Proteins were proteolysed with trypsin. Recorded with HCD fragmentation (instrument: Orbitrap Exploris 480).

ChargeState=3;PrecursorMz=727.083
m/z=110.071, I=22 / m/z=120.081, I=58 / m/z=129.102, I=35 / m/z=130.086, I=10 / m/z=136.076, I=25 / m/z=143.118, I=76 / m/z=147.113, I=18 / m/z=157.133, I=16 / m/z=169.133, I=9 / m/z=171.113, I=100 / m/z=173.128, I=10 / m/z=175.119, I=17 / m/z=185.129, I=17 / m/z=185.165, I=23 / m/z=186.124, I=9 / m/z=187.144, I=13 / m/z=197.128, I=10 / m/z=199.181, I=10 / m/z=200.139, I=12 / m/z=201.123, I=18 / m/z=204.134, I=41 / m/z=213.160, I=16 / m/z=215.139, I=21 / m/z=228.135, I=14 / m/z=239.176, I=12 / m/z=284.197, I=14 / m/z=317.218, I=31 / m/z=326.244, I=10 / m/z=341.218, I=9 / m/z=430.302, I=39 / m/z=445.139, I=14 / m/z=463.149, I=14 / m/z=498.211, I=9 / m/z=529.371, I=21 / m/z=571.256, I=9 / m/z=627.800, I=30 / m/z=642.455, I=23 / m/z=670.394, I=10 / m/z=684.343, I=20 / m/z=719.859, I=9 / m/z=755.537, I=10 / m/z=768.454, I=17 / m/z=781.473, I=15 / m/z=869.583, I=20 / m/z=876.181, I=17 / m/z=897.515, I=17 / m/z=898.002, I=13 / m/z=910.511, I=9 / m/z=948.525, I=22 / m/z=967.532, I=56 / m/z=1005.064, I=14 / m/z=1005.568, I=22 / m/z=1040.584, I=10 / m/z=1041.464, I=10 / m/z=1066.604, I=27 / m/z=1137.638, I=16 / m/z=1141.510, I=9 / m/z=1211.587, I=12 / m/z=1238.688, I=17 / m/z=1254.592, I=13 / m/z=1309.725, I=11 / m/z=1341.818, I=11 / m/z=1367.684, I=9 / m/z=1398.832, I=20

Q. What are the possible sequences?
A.
1. VALTGMAHGPEFVNILVLLGK	0.99

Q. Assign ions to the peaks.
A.
110.071	immonium H
120.081	immonium F
129.102	y1-H2O
130.086	y1-NH3
143.118	a2
147.113	y1
157.133	internal-AL-CO
171.113	b2
185.129	internal-AL
185.165	internal-LV-CO
186.124	y2-H2O
187.144	internal-LT-CO
197.128	internal-LT-H2O
200.139	internal-NI-CO
204.134	y2
213.160	internal-LV
215.139	internal-LT
228.135	internal-NI
284.197	b3
317.218	y3
326.244	internal-ILV
341.218	internal-NIL
430.302	y4
529.371	y5
642.455	y6
755.537	y7
768.454	y14(2+)
869.583	y8
898.002	y17(2+)
948.525	y18(2+)
1005.064	y19(2+)
1005.568	y19(2+)+i
1040.584	y20(2+)
1211.587	b12
1341.818	y12
1398.832	y13